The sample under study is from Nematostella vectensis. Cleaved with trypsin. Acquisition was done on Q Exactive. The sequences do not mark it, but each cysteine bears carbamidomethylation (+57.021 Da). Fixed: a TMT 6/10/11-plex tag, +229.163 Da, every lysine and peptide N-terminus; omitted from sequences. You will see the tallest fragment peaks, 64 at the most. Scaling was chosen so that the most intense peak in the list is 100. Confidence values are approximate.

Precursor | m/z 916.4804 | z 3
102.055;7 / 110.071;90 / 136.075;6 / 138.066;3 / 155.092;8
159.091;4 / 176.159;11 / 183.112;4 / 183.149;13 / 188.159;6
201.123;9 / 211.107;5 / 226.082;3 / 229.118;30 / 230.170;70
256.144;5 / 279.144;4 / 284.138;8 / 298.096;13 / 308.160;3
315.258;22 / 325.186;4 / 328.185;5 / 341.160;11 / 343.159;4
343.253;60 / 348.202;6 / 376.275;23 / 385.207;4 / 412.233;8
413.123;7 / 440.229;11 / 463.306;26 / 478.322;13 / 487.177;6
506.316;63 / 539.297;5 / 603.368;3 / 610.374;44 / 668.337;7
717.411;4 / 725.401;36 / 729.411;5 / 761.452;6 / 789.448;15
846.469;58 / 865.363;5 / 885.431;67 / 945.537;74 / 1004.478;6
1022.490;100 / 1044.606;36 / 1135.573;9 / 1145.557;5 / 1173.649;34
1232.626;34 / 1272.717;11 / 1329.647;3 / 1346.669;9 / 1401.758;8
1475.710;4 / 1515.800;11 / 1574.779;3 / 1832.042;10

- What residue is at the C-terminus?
  Lysine (K)

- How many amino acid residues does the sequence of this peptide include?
  The peptide is 19 residues long.

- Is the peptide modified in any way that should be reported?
  Negative.

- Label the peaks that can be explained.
  376.275 → y1 +K
463.306 → y2 +S
610.374 → y3 +F
725.401 → y4 +D
885.431 → y5 +C
1022.490 → y6 +H
1135.573 → y7 +I
1232.626 → y8 +P
1346.669 → y9 +N
1475.710 → y10 +E
1574.779 → y11 +V
343.253 → b1 +L
506.316 → b2 +Y
603.368 → b3 +P
789.448 → b4 +W
846.469 → b5 +G
945.537 → b6 +V
1044.606 → b7 +V
1173.649 → b8 +E
1272.717 → b9 +V
1401.758 → b10 +E
1515.800 → b11 +N
1004.478 → y6-H2O
1329.647 → y9-NH3
315.258 → a1
478.322 → a2
761.452 → a4
201.123 → int(VE-CO)
211.107 → int(VE-H2O)
229.118 → int(VE)
256.144 → int(PW-CO)
284.138 → int(PW)
298.096 → int(HC)
325.186 → int(NPI)
328.185 → int(VVE)
341.160 → int(PWG)
343.159 → int(VEN)
348.202 → int(PIH)
385.207 → int(GVVE)
413.123 → int(HCD)
440.229 → int(PWGV)
539.297 → int(PWGVV)
668.337 → int(PWGVVE)
102.055 → Imm-E
110.071 → Imm-H
136.075 → Imm-Y
159.091 → Imm-W
230.170 → cleaved tag

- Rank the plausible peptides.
  1. LYPWGVVEVENPIHCDFSK (prob. 99%)

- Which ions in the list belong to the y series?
  y1, y2, y3, y4, y5, y6, y7, y8, y9, y10 and y11.

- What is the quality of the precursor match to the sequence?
  m/z (calc) = 916.4804; error = 0.0 ppm.

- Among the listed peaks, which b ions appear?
  b1, b2, b3, b4, b5, b6, b7, b8, b9, b10 and b11.

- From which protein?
  Septin-type G domain-containing protein (NEMVEDRAFT_v1g130720, A7ST61), residues 244 to 262.